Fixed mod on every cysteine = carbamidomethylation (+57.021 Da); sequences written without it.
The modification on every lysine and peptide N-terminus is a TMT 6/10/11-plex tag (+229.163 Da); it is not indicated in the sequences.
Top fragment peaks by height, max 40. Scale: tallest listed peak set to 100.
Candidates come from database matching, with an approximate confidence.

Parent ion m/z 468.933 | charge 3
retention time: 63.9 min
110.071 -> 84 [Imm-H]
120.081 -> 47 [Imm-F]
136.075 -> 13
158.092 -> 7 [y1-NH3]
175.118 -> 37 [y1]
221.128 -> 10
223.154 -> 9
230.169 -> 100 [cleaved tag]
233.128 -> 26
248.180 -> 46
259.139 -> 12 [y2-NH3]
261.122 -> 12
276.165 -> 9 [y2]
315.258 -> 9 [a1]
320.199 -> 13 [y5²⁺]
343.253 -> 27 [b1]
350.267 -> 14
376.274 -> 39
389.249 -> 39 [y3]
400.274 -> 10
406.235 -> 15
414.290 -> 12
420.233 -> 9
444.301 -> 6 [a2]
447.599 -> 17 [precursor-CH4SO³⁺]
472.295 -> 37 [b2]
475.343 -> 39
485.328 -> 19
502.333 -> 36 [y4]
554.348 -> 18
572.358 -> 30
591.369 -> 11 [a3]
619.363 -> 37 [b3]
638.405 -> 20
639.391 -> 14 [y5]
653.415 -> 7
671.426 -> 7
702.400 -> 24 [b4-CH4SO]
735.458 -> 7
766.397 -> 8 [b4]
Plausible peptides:
  LEFM[+15.9949]HILTR, probability 0.99
Monoisotopic mass: 1403.7798 Da
Matched intensity: 61%
Backbone bonds with an ion: 8 of 8
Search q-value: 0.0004
Species: Mus musculus
Measured neutral mass: 1403.777 Da

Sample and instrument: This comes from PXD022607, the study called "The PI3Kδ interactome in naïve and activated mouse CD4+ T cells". Source species: Mus musculus. The sample: material: CD4+ T cell blasts; extract: streptavidin affinity purification; mixed: p110δ-AviTag vs control pull-down, unstimulated vs TCR-stimulated. Digestion of the proteins employed trypsin. Measured on Q Exactive Plus (HCD).